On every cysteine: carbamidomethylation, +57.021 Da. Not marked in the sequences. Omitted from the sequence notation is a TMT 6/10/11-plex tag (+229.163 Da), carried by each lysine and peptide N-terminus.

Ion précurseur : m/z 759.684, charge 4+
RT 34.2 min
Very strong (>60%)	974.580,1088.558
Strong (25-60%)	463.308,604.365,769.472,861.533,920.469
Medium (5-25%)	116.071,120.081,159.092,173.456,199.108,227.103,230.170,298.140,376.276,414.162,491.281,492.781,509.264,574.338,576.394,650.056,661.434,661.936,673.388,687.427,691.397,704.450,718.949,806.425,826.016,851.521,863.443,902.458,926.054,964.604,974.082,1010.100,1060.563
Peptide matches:
1. FNISN(+0.98)GGPAPEAITDKIFQISK (prob. 99%)
Share of listed intensity explained: 90%
Bonds covered: 20 of 21
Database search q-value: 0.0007
Source protein: Phosphoglucomutase-1 (PGM1, P36871)
Residues: 131-152
Measured neutral mass: 3034.707 Da
Order not shown by the fragments: F1-N2
Matched peaks: imm. F 120.081 | PE-CO internal 199.108 | PE internal 227.103 | intact tag 230.170 | APE internal 298.140 | y1 376.276 | y2 463.308 | b2 491.281 | TDK internal 574.338 | y3 576.394 | b3 604.365 | y13+++ 650.056 | y7++ 661.434 | y7++ isotope 661.936 | b4-H2O 673.388 | y4-NH3 687.427 | b4 691.397 | y4 704.450 | y8++ 718.949 | y9++ 769.472 | b5 806.425 | y10++ 826.016 | y5 851.521 | y11++ 861.533 | b6 863.443 | b7-H2O 902.458 | b7 920.469 | y12++ 926.054 | y6 964.604 | y13++ 974.580 | y14++ 1010.100 | a9 1060.563 | b9 1088.558

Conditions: Derived from Homo sapiens. Conditions of this sample: material: sperm from semen; clinical group: normal. The digestion used trypsin. Acquired on Orbitrap Fusion with HCD.